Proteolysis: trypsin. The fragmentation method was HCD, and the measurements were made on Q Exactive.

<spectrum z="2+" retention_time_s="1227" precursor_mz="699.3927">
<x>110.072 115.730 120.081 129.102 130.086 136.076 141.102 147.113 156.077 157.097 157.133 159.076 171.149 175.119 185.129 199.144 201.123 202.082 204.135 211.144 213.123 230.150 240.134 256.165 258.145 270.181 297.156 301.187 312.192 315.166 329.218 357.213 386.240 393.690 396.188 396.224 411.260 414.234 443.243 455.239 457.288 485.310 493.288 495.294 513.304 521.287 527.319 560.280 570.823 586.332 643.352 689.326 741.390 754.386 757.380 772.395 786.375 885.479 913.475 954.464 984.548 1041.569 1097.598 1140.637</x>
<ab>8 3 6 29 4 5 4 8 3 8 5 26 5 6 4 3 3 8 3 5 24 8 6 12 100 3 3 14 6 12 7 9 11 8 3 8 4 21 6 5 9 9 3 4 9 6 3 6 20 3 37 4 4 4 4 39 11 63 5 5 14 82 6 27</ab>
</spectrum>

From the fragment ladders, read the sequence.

Since the precursor at m/z 699.3927 has charge 2+, its neutral mass is 1396.771 Da.

The y ions, taken from the C-terminus, build up from water plus a proton (19.018):
y1 147.113: +128.095 = K
y2 204.135: +57.022 = G
y3 301.187: +97.052 = P
y4 457.288: +156.101 = R
y5 586.332: +129.044 = E
y6 643.352: +57.020 = G
y7 772.395: +129.043 = E
y8 885.479: +113.084 = L/I
y9 984.548: +99.069 = V
y10 1041.569: +57.021 = G
y11 1140.637: +99.068 = V
From the final y ion to the whole peptide (MH+): 257.14 = a gap that could be E + K, or R + T

b series, read from the N-terminus, beginning at a proton (1.007):
b2 159.076: +158.069 = a gap that could be A + S, or G + T
b3 258.145: +99.069 = V
b4 357.213: +99.068 = V
b5 414.234: +57.021 = G
b6 513.304: +99.070 = V
b ion 1097.598: +584.294 = an open gap
Going from the last b ion to the whole peptide (MH+ minus water): 282.17 = an open gap

The steps fix (158.069 Da)VVGVLEGERPGK, where a mass stands for residues that they leave open. Leu and Ile weigh the same, so both are written L.

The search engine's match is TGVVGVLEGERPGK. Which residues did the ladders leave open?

158.069 = TG (calculated 158.069)
Total: 1396.767 Da calculated, 1396.771 Da from the precursor.

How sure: 0.99
Fragment ions:
b3 258.145
y10 1041.569
y8 885.479
y7 772.395
y6 643.352
y1-H2O 129.102
y11 1140.637
b2 159.076
b5 414.234
y11++ 570.823
y9 984.548
y3 301.187
internal-GVV 256.165
a5 386.240
b4 357.213
b6 513.304
y4 457.288
a6 485.310
b5-H2O 396.224
internal-GV 157.097
y1 147.113
a3 230.150
a4 329.218
y10++ 521.287
b3-H2O 240.134
y8++ 443.243
b11 1097.598
internal-VV-CO 171.149
b6-H2O 495.294
y1-NH3 130.086
y7-H2O 754.386
y5 586.332
y2 204.135
internal-GVL 270.181
internal-VV 199.144